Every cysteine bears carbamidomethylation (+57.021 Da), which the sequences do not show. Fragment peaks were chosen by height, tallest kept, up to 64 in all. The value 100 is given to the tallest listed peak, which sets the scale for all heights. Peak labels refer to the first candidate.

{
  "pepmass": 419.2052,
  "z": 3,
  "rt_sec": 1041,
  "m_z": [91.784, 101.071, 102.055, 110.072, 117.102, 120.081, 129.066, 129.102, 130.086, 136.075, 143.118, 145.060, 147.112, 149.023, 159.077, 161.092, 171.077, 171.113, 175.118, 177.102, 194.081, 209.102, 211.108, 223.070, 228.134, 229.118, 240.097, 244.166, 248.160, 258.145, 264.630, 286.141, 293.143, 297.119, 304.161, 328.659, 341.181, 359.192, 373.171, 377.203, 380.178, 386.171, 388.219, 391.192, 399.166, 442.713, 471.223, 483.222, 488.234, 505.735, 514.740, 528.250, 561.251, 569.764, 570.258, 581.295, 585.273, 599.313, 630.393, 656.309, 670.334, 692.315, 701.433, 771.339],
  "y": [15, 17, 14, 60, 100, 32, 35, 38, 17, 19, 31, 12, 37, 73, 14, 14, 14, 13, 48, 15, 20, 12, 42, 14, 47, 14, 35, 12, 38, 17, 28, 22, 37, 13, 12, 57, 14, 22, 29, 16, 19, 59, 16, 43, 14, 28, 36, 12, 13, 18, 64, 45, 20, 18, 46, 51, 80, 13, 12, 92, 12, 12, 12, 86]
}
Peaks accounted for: y1 +R at 175.118 | y2 +E at 304.161 | y3 +S at 391.192 | y4 +H at 528.250 | y4++ at 264.630 | y5 +G at 585.273 | y5++ at 293.143 | y6 +A at 656.309 | y6++ at 328.659 | y7 +D at 771.339 | y7++ at 386.171 | y8++ +L at 442.713 | y9++ +G at 471.223 | y10++ +S at 514.740 | b2 +VQ at 228.134 | y10-H2O++ at 505.735 | y11-H2O++ at 569.764 | y11-NH3++ at 570.258 | b2-NH3 at 211.108 | internal-AG at 129.066 | internal-GL-CO at 143.118 | internal-SG at 145.060 | internal-GL at 171.113 | internal-LD at 229.118 | internal-SGL at 258.145 | internal-GLD at 286.141 | internal-SGLD at 373.171 | immonium Q at 101.071 | immonium E at 102.055 | immonium H at 110.072
Peptide call: VQSGLDAGHSER [almost certain, 99%]
Formula: C50H82N18O20
Mass error: -1.2 ppm
Intensity explained: 59%
Cleavages seen: 10 of 11
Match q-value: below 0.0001
Protein: Alpha-crystallin A chain (Cryaa, P24622)
Location: 169-180
Observed mass: 1254.594 Da

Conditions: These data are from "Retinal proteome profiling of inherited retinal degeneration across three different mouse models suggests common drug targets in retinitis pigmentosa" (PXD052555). Sample origin: Mus musculus. Experimental condition: material: retina; genotype: Pde6b rd10 homozygous; health: retinitis pigmentosa model; time: postnatal day 38; setting: dark rearing to postnatal day 28, then cyclic light rearing for 9 days; sex: female. The peptides result from digestion with trypsin. The spectra come from Q Exactive, and fragmentation was by HCD.